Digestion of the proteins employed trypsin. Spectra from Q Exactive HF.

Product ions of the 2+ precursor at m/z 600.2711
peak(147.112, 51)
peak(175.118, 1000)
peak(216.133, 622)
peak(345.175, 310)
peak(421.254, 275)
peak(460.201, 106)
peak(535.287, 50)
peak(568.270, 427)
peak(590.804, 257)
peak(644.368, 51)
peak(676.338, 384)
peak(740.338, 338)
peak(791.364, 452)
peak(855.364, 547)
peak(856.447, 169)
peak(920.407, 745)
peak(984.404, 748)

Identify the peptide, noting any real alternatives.
1. SKEN(+0.98)GM(+15.99)DVFR (99%)

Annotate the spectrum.
- y1, 175.118
- y8, 984.404
- y8-64, 920.407
- b2, 216.133
- y7, 855.364
- y7-64, 791.364
- precursor-64^2, 568.270
- y6-64, 676.338
- y6, 740.338
- b3, 345.175
- y3, 421.254
- b4, 460.201